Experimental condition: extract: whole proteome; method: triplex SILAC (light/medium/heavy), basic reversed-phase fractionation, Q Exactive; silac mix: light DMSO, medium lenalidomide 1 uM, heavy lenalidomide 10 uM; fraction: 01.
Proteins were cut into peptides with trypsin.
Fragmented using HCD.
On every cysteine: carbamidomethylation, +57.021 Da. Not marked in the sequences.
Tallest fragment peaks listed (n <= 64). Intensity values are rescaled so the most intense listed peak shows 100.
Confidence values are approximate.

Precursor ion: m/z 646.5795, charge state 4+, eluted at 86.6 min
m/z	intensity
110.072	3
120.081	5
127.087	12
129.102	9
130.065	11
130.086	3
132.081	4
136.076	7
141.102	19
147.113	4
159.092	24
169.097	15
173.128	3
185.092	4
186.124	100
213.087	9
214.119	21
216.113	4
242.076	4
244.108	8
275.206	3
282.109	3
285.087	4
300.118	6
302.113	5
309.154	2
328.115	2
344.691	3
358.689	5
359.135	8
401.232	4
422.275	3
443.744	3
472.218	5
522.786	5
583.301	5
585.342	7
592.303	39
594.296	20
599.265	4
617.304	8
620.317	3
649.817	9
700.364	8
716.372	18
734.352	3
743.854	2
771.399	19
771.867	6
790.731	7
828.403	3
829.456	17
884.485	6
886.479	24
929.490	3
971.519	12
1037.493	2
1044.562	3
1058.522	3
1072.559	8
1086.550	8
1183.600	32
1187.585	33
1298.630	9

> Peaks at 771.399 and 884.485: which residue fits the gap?
With a residue mass of 113.084, leucine or isoleucine (L/I) matches the gap of 113.086.

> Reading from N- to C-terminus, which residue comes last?
Residue: lysine (K).

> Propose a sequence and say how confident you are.
- NVPFRSEVLGWDPDSLADYFKK [very strong, 99%]

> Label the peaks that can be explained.
y1 = 147.11, y2 = 275.21, y3 = 422.28, y4 = 585.34, y5 = 700.36, y6 = 771.40, y7 = 884.49, y8 = 971.52, y9 = 1086.55, y10 = 1183.60, y10^2 = 592.30, y11 = 1298.63, y11^2 = 649.82, y20^3 = 790.73, b2 = 214.12, b8 = 929.49, y1-18 = 129.10, y1-17 = 130.09, y10-18^2 = 583.30, y12-17^2 = 734.35, a2 = 186.12, int. DP-28 = 185.09, int. DP = 213.09, int. GW-28 = 216.11, int. GW = 244.11, int. PDS-18 = 282.11, int. PDS = 300.12, int. WD = 302.11, int. DPD = 328.12, int. GWD = 359.14, int. PFR = 401.23, int. LGWD = 472.22, int. PDSLAD = 599.27, int. PFRSE = 617.30, int. PFRSEV = 716.37, immonium F = 120.08, immonium Y = 136.08, immonium W = 159.09